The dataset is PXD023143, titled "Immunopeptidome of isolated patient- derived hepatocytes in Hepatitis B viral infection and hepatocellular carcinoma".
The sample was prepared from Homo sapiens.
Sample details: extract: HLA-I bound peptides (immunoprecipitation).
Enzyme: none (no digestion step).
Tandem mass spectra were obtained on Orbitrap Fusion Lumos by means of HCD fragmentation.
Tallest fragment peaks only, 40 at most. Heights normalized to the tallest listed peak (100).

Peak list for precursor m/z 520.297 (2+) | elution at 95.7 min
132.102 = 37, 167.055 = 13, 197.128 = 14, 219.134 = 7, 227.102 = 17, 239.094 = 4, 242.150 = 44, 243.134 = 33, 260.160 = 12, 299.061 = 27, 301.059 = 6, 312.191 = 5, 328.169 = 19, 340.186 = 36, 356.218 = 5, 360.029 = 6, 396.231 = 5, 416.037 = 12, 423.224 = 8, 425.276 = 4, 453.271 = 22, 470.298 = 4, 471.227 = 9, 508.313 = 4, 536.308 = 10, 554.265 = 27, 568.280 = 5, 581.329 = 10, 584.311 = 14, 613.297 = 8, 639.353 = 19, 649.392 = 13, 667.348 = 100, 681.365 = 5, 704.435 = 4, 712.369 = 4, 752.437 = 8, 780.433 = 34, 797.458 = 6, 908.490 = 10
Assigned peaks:
- y1, 132.102
- y2, 260.160
- b3, 328.169
- b5, 554.265
- b6, 667.348
- b7, 780.433
- b8, 908.490
- y2-H2O, 242.150
- y2-NH3, 243.134
- y3-NH3, 356.218
- a6, 639.353
- a7, 752.437
- int(PV), 197.128
- int(PE), 227.102
- int(PEI), 340.186
- int(PVPE), 423.224
- int(PEIL), 453.271
- int(PVPEI), 536.308
- int(PEILQ), 581.329
- int(PVPEIL), 649.392
ID: MPVPEILQL (99%)
PTMs: none
Calculated monoisotopic mass: 1038.5784 Da
Share of listed intensity explained: 76%
Backbone bonds with an ion: 5 of 8
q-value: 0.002
Species: Homo sapiens
Neutral mass: 1038.579 Da
Order taken from the database: M1-V3, P4-E5